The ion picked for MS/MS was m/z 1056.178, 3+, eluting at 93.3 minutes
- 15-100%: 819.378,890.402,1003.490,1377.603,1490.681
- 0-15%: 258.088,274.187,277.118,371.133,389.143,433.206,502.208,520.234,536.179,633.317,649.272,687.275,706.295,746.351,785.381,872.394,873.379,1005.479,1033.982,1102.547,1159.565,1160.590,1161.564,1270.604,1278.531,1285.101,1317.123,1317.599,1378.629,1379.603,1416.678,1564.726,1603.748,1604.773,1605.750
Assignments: 258.088 (int PC(+57.02)), 277.118 (int FE), 433.206 (y4), 502.208 (b4), 520.234 (y5), 633.317 (y6), 649.272 (b5), 687.275 (int PC(+57.02)ISND), 706.295 (b6), 819.378 (b7), 872.394 (y8-H2O), 873.379 (y8-NH3), 890.402 (y8), 1003.490 (y9), 1102.547 (y10), 1159.565 (y11), 1270.604 (y12-NH3), 1278.531 (b11), 1377.603 (b12), 1416.678 (y13), 1490.681 (b13), 1603.748 (b14)
Candidates, best first:
- SHNYFGLN(+0.98)SEQVIIFEQGVLPC(+57.02)ISNDGK (65%)
- SHNYFGLNSEQ(+0.98)VIIFEQGVLPC(+57.02)ISNDGK (30%)
From protein: UDP-N-acetylglucosamine diphosphorylase (SMACR_12608, A0A8S9A7S6); Position in protein: 189-216; Protein's organism: Sordaria macrospora

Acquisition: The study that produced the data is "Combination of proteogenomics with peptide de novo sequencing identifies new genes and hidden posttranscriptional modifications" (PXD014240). Taxon: Sordaria macrospora. Proteolysis: trypsin.